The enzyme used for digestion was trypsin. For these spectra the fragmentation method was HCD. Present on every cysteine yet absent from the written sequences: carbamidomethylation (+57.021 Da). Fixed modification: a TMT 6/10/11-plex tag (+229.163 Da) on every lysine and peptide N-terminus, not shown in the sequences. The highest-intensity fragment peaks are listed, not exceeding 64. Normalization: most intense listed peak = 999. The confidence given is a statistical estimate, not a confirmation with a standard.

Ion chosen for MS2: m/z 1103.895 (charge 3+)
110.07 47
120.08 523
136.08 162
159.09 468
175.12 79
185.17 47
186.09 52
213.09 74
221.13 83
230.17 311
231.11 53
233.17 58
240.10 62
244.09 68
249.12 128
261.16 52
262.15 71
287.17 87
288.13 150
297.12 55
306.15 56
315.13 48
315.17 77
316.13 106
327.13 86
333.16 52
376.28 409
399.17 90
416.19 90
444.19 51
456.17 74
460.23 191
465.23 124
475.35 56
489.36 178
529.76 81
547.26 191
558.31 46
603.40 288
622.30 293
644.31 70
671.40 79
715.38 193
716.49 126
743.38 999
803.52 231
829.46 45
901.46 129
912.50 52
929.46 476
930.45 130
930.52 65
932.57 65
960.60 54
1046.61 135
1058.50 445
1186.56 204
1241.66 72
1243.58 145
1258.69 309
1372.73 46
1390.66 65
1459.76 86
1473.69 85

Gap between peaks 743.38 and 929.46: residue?
Gap: 186.08 | Match: tryptophan (W) | Residue mass: 186.08

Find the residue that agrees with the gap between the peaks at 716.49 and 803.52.
The match is serine (S): gap 87.03, residue mass 87.03.

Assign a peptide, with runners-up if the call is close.
DDSPVWEQGFTFLVSNPDNESLNIK, 99%

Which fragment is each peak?
120.08: imm F, 159.09: imm W, 186.09: QG internal, 213.09: PD internal, 221.13: FT-CO internal, 230.17: cleaved tag, 231.11: FT-H2O internal, 233.17: FL-CO internal, 244.09: NE internal, 249.12: FT internal, 261.16: FL internal, 288.13: WE-CO internal, 297.12: EQG-H2O internal, 306.15: GFT internal, 315.13: EQG internal, 315.17: SLN internal, 316.13: WE internal, 327.13: NPD internal, 333.16: QGF internal, 376.28: y1, 444.19: WEQ internal, 456.17: PDNE internal, 460.23: b2, 489.36: y2, 547.26: b3, 603.40: y3, 644.31: b4, 715.38: a5, 716.49: y4, 743.38: b5, 803.52: y5, 901.46: a6, 929.46: b6, 932.57: y6, 1046.61: y7, 1058.50: b7, 1186.56: b8, 1241.66: y9-NH3, 1243.58: b9, 1258.69: y9, 1372.73: y10, 1390.66: b10, 1459.76: y11, 1473.69: b11-H2O

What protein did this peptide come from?
Extended synaptotagmin-like protein 2, isoform C (Esyt2, A0A0B4K6F9), residues 541 to 565 (not unique: other genes encoding it, 1).

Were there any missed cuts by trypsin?
None were missed.

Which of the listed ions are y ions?
y1, y2, y3, y4, y5, y6, y7, y9, y10 and y11.

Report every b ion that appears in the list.
b2, b3, b4, b5, b6, b7, b8, b9 and b10.